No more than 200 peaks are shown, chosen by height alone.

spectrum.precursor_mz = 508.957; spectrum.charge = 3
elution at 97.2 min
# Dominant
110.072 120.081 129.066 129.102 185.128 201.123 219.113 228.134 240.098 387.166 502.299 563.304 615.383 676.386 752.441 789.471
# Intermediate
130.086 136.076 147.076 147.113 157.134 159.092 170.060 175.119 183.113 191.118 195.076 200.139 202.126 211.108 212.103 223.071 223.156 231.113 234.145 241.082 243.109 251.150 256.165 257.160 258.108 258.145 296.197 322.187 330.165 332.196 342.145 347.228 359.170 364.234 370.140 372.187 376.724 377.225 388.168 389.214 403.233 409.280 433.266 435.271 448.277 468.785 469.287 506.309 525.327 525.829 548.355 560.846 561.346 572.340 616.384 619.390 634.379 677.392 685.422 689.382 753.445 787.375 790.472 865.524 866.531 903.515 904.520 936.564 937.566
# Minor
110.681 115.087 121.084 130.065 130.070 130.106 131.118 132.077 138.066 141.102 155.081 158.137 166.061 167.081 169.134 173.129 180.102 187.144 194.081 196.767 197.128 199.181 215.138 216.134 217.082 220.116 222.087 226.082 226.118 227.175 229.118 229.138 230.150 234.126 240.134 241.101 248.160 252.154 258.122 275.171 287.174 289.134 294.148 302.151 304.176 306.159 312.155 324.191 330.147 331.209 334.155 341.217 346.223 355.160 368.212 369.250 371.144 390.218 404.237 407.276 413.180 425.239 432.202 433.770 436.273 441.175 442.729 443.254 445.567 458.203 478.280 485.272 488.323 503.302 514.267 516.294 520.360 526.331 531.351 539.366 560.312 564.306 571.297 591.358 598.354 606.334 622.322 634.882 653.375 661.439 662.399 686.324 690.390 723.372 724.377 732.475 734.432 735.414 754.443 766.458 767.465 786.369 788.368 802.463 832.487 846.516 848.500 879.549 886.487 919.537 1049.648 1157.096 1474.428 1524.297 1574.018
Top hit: EQFALALHLINQK - 99%
Formula: C70H113N19O19
Monoisotopic mass: 1523.8460 Da
Matched intensity: 45%
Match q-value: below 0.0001
Neutral mass: 1523.849 Da
Labelled peaks: H immonium (110.072) | F immonium (120.081) | F immonium iso1 (121.084) | y1-H2O (129.102) | y1-NH3 (130.086) | y1 (147.113) | b2-H2O (240.098) | b2-NH3 (241.082) | b2-H2O iso1 (241.101) | internal ALA (256.165) | y2-H2O (257.160) | b2 (258.108) | y2-NH3 (258.145) | y2 (275.171) | internal ALH (322.187) | internal FAL (332.196) | internal LIN (341.217) | internal LHL (364.234) | y6-NH3²⁺ (368.212) | internal ALAL (369.250) | y3-NH3 (372.187) | y6²⁺ (376.724) | y6²⁺ iso1 (377.225) | b3-H2O (387.166) | b3-H2O iso1 (388.168) | y3 (389.214) | y3 iso1 (390.218) | internal FALA (403.233) | internal FALA iso1 (404.237) | y7²⁺ (433.266) | y7²⁺ iso1 (433.770) | internal LALH (435.271) | internal LALH iso1 (436.273) | b4-H2O (458.203) | y8²⁺ (468.785) | y8²⁺ iso1 (469.287) | internal HLIN (478.280) | y4-NH3 (485.272) | y4 (502.299) | y4 iso1 (503.302) | y9²⁺ (525.327) | y9²⁺ iso1 (525.829) | y9²⁺ iso2 (526.331) | b10-NH3²⁺ (560.312) | y10²⁺ (560.846) | y10²⁺ iso1 (561.346) | y5-NH3 (598.354) | y5 (615.383) | y5 iso1 (616.384) | y11²⁺ (634.379) | y11²⁺ iso1 (634.882) | y6-NH3 (735.414) | y6 (752.441) | y6 iso1 (753.445) | y6 iso2 (754.443) | y7-NH3 (848.500) | y7 (865.524) | y7 iso1 (866.531) | y8-NH3 (919.537) | y8 (936.564) | y8 iso1 (937.566) | y9 (1049.648)

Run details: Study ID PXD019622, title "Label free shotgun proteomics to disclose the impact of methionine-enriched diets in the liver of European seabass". Species of origin: Dicentrarchus labrax. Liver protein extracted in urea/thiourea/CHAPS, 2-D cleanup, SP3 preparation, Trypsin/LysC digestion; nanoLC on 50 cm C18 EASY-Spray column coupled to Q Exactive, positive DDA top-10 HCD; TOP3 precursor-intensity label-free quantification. Sample conditions: material: liver; time: 85 days of feeding. Cleaved with trypsin. Data acquired on Q Exactive.